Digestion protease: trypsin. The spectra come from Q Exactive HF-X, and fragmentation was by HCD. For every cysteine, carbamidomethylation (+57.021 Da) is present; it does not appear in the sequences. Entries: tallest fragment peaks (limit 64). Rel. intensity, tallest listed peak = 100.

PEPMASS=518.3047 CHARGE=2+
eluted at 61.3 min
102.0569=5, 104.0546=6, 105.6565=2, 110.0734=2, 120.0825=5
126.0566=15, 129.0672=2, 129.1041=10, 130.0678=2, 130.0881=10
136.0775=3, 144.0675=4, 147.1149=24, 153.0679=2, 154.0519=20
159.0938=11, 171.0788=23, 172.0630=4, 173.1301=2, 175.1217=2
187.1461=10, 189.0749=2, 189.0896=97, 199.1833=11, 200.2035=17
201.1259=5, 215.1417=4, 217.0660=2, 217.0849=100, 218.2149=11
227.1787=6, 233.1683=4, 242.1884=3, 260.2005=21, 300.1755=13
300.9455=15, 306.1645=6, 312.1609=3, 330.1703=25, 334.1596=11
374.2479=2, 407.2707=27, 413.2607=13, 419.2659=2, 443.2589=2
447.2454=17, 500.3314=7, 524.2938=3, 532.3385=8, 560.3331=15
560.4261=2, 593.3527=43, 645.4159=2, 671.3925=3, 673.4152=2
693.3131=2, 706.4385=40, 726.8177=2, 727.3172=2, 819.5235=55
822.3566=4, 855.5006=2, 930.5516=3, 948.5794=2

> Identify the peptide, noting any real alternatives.
SELLWFIK (0.85) / SELLWFLK (0.15)
Mass alone cannot separate the I and L versions.

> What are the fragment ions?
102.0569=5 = imm. E, 104.0546=6 = ?, 105.6565=2 = ?, 110.0734=2 = ?, 120.0825=5 = imm. F
126.0566=15 = ?, 129.0672=2 = ?, 129.1041=10 = y_1-H2O, 130.0678=2 = ?, 130.0881=10 = y_1-NH3
136.0775=3 = ?, 144.0675=4 = ?, 147.1149=24 = y_1, 153.0679=2 = ?, 154.0519=20 = ?
159.0938=11 = imm. W, 171.0788=23 = ?, 172.0630=4 = ?, 173.1301=2 = ?, 175.1217=2 = ?
187.1461=10 = ?, 189.0749=2 = ?, 189.0896=97 = a_2, 199.1833=11 = internal LL-CO, 200.2035=17 = ?
201.1259=5 = ?, 215.1417=4 = ?, 217.0660=2 = ?, 217.0849=100 = b_2, 218.2149=11 = ?
227.1787=6 = internal LL, 233.1683=4 = ?, 242.1884=3 = y_2-H2O, 260.2005=21 = y_2, 300.1755=13 = internal LW
300.9455=15 = ?, 306.1645=6 = internal WF-CO, 312.1609=3 = b_3-H2O, 330.1703=25 = b_3, 334.1596=11 = internal WF
374.2479=2 = ?, 407.2707=27 = y_3, 413.2607=13 = internal LLW, 419.2659=2 = ?, 443.2589=2 = b_4
447.2454=17 = internal LWF, 500.3314=7 = ?, 524.2938=3 = ?, 532.3385=8 = ?, 560.3331=15 = internal LLWF
560.4261=2 = ?, 593.3527=43 = y_4, 645.4159=2 = ?, 671.3925=3 = ?, 673.4152=2 = ?
693.3131=2 = ?, 706.4385=40 = y_5, 726.8177=2 = ?, 727.3172=2 = ?, 819.5235=55 = y_6
822.3566=4 = ?, 855.5006=2 = ?, 930.5516=3 = y_7-H2O, 948.5794=2 = ?

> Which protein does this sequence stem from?
Thymidylate synthase (thyA, A0A5F0MC67, Carnobacterium divergens), residues 58 to 65; the same sequence is also encoded elsewhere (other genes: 3).

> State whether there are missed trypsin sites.
No missed sites.

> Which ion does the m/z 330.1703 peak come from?
That peak, m/z 330.1703, is b_3: the first 3 residues (SEL), charge 1+.

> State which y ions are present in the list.
y1, y2, y3, y4, y5 and y6.